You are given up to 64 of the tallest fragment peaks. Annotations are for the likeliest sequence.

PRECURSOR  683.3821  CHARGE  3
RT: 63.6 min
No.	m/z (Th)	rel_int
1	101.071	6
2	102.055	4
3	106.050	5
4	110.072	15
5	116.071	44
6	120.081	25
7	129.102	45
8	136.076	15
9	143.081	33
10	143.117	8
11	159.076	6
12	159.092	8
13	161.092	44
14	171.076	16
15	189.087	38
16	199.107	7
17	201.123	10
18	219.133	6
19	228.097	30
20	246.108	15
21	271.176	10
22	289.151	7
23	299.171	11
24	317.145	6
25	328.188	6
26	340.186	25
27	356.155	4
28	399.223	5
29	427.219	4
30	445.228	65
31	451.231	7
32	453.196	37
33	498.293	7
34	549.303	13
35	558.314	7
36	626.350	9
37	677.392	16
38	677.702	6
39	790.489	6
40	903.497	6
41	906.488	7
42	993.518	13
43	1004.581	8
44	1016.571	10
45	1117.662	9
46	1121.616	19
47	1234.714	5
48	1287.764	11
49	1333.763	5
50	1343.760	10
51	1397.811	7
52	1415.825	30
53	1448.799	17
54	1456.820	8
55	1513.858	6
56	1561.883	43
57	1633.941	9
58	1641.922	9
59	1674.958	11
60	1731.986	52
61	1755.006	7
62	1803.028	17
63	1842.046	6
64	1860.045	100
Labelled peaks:
mz,ion
106.05,y1 +S
219.13,y2 +L
445.23,y4 +PE
558.31,y5 +I
906.49,y8 +GYK
993.52,y9 +S
1121.62,y10 +K
1234.71,y11 +I
1333.76,y12 +V
1448.80,y13 +D
1561.88,y14 +I
1674.96,y15 +I
1731.99,y16 +G
1803.03,y17 +A
1860.05,y18 +G
189.09,b2 +ST
246.11,b3 +G
317.15,b4 +A
201.12,y2-H2O
427.22,y4-H2O
1842.05,y18-H2O
171.08,b2-H2O
228.10,b3-H2O
356.16,b5-H2O
161.09,a2
289.15,a4
677.70,p-NH3+++
159.08,int TG
299.17,int GAGI
328.19,int IDV
340.19,int IPE
399.22,int GIID
102.06,E immonium
136.08,Y immonium
Assignment: STGAGIIDVIKSGYKIPELS - secure, 99%
Error: +2.1 ppm | Intensity explained: 59% | Bonds covered: 15 of 19 | Order not fixed by the main ion series: S1-T2, G13-K15, P17-E18

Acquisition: Derived from Mus musculus. Sample conditions: extract: 80% acetonitrile supernatant, HLB solid phase extraction, reduced and alkylated peptides. Digestion protocol: none (no protease). Instrument of acquisition: Q Exactive.